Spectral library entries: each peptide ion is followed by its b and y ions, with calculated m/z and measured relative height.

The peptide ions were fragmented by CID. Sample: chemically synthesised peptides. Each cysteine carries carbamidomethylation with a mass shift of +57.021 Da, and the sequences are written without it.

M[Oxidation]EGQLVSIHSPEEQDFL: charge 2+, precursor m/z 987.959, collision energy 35
334.107 : 2.0 b3,
462.165 : 7.0 b4,
522.256 : 4.0 y4,
575.249 : 11.0 b5,
598.292 : 1.0 b11²⁺,
651.298 : 5.0 y5,
662.814 : 1.0 b12²⁺,
674.318 : 25.0 b6,
700.838 : 1.0 y12²⁺,
727.335 : 6.0 b13²⁺,
757.380 : 10.0 y13²⁺,
761.350 : 5.0 b7,
780.341 : 4.0 y6,
791.364 : 17.0 b14²⁺,
821.410 : 4.0 y14²⁺,
848.878 : 61.0 b15²⁺,
849.920 : 10.0 y15²⁺,
874.434 : 8.0 b8,
877.394 : 19.0 y7,
914.442 : 5.0 y16²⁺,
922.412 : 71.0 b16²⁺,
964.426 : 16.0 y8,
1011.493 : 13.0 b9,
1098.525 : 18.0 b10,
1101.485 : 33.0 y9,
1214.569 : 13.0 y10,
1301.601 : 100.0 y11,
1324.620 : 13.0 b12,
1400.669 : 26.0 y12,
1453.663 : 18.0 b13,
1513.753 : 10.0 y13,
1581.721 : 5.0 b14,
1641.812 : 2.0 y14,
1696.748 : 2.0 b15,
1698.833 : 5.0 y15

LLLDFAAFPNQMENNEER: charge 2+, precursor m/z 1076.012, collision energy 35
547.247 : 1.0 y4,
602.355 : 2.0 b5,
661.290 : 3.0 y5,
673.392 : 4.0 b6,
704.302 : 2.0 y11²⁺,
744.429 : 9.0 b7,
775.339 : 1.0 y13²⁺,
790.333 : 4.0 y6,
848.873 : 3.0 y14²⁺,
891.497 : 22.0 b8,
921.373 : 5.0 y7,
962.928 : 2.0 y16²⁺,
988.550 : 1.0 b9,
1019.470 : 1.0 y17²⁺,
1049.432 : 3.0 y8,
1163.475 : 3.0 y9,
1230.652 : 2.0 b11,
1260.527 : 100.0 y10,
1361.692 : 2.0 b12,
1407.596 : 34.0 y11,
1478.633 : 15.0 y12,
1490.735 : 2.0 b13,
1549.670 : 6.0 y13,
1696.738 : 2.0 y14

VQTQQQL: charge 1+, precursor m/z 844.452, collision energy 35
329.182 : 2.0 b3,
388.219 : 24.0 y3,
457.241 : 11.0 b4,
516.278 : 9.0 y4,
585.299 : 61.0 b5,
617.325 : 91.0 y5,
713.358 : 100.0 b6,
745.384 : 3.0 y6

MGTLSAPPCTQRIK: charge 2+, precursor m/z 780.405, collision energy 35
290.117 : 2.0 b3,
403.201 : 1.0 b4,
416.298 : 1.0 y3,
451.747 : 2.0 y7²⁺,
500.274 : 12.0 y8²⁺,
535.792 : 3.0 y9²⁺,
544.357 : 4.0 y4,
561.270 : 3.0 b6,
579.308 : 4.0 y10²⁺,
635.850 : 4.0 y11²⁺,
645.404 : 2.0 y5,
650.810 : 1.0 b12²⁺,
686.374 : 4.0 y12²⁺,
707.352 : 3.0 b13²⁺,
714.885 : 4.0 y13²⁺,
805.435 : 1.0 y6,
902.488 : 8.0 y7,
999.540 : 100.0 y8,
1070.578 : 14.0 y9,
1157.609 : 11.0 y10,
1300.614 : 1.0 b12,
1413.698 : 1.0 b13

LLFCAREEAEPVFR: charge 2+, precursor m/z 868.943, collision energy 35
322.187 : 3.0 y2,
421.256 : 2.0 y3,
518.309 : 88.0 y4,
545.771 : 2.0 b9²⁺,
566.791 : 2.0 y9²⁺,
602.309 : 5.0 y10²⁺,
605.312 : 2.0 b5,
647.351 : 5.0 y5,
658.819 : 1.0 b11²⁺,
682.325 : 2.0 y11²⁺,
718.388 : 33.0 y6,
755.859 : 6.0 y12²⁺,
761.413 : 11.0 b6,
812.401 : 2.0 y13²⁺,
847.431 : 18.0 y7,
890.455 : 8.0 b7,
976.473 : 19.0 y8,
1019.498 : 29.0 b8,
1090.535 : 14.0 b9,
1203.612 : 2.0 y10,
1219.578 : 100.0 b10,
1415.699 : 10.0 b12,
1562.767 : 16.0 b13

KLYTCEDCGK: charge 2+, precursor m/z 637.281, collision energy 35
204.134 : 2.0 y2,
242.186 : 6.0 b2,
364.165 : 52.0 y3,
405.250 : 7.0 b3,
479.192 : 15.0 y4,
506.297 : 7.0 b4,
516.692 : 4.0 y8²⁺,
564.228 : 7.0 b9²⁺,
573.234 : 4.0 y9²⁺,
608.234 : 9.0 y5,
666.328 : 3.0 b5,
768.265 : 24.0 y6,
795.371 : 9.0 b6,
869.313 : 53.0 y7,
910.398 : 62.0 b7,
1032.376 : 100.0 y8,
1070.428 : 6.0 b8,
1127.450 : 9.0 b9,
1145.460 : 62.0 y9

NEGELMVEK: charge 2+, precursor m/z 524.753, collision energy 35
244.093 : 22.0 b2,
276.155 : 4.0 y2,
301.114 : 2.0 b3,
375.224 : 8.0 y3,
430.157 : 12.0 b4,
467.731 : 5.0 y8²⁺,
506.264 : 26.0 y4,
543.241 : 3.0 b5,
619.348 : 21.0 y5,
674.281 : 2.0 b6,
748.391 : 7.0 y6,
773.350 : 3.0 b7,
805.412 : 100.0 y7,
902.392 : 4.0 b8,
934.455 : 1.0 y8

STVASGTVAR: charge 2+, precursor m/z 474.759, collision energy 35
175.119 : 19.0 y1,
189.087 : 23.0 b2,
246.156 : 13.0 y2,
288.155 : 19.0 b3,
331.185 : 5.0 y7²⁺,
345.224 : 13.0 y3,
359.193 : 45.0 b4,
380.719 : 43.0 y8²⁺,
431.243 : 9.0 y9²⁺,
446.272 : 54.0 y4,
503.294 : 81.0 y5,
590.326 : 88.0 y6,
604.294 : 7.0 b7,
661.363 : 100.0 y7,
703.362 : 5.0 b8,
760.431 : 56.0 y8,
774.399 : 6.0 b9

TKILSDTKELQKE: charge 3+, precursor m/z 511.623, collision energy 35
148.060 : 2.0 y1,
230.150 : 8.0 b2,
259.153 : 1.0 y4²⁺,
276.155 : 3.0 y2,
343.234 : 6.0 b3,
380.216 : 1.0 b7²⁺,
387.721 : 3.0 y6²⁺,
404.214 : 2.0 y3,
438.245 : 62.0 y7²⁺,
444.263 : 2.0 b8²⁺,
456.318 : 6.0 b4,
495.759 : 3.0 y8²⁺,
517.298 : 2.0 y4,
539.275 : 11.0 y9²⁺,
543.350 : 1.0 b5,
565.327 : 2.0 b10²⁺,
595.817 : 29.0 y10²⁺,
629.356 : 8.0 b11²⁺,
646.341 : 8.0 y5,
652.359 : 100.0 y11²⁺,
658.377 : 20.0 b6,
693.404 : 27.0 b12²⁺,
716.406 : 2.0 y12²⁺,
759.425 : 2.0 b7,
875.483 : 5.0 y7,
1077.542 : 2.0 y9

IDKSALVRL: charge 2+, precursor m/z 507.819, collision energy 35
229.118 : 5.0 b2,
258.145 : 1.0 b5²⁺,
288.203 : 10.0 y2,
314.687 : 1.0 b6²⁺,
329.716 : 1.0 y6²⁺,
357.213 : 7.0 b3,
387.271 : 12.0 y3,
393.763 : 77.0 y7²⁺,
442.272 : 37.0 b8²⁺,
444.245 : 14.0 b4,
451.277 : 57.0 y8²⁺,
500.355 : 16.0 y4,
515.282 : 2.0 b5,
571.393 : 39.0 y5,
628.366 : 5.0 b6,
658.425 : 100.0 y6,
727.435 : 7.0 b7,
786.520 : 13.0 y7,
901.547 : 6.0 y8

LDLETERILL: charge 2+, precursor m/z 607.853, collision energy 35
229.118 : 2.0 b2,
245.186 : 8.0 y2,
342.202 : 1.0 b3,
358.270 : 2.0 y3,
372.734 : 3.0 y6²⁺,
429.222 : 2.0 b7²⁺,
471.245 : 6.0 b4,
485.764 : 22.0 b8²⁺,
493.798 : 6.0 y8²⁺,
514.371 : 3.0 y4,
542.306 : 100.0 b9²⁺,
551.311 : 8.0 y9²⁺,
572.293 : 2.0 b5,
643.414 : 2.0 y5,
744.461 : 7.0 y6,
857.436 : 6.0 b7,
873.504 : 2.0 y7,
970.520 : 25.0 b8,
986.588 : 3.0 y8,
1083.604 : 8.0 b9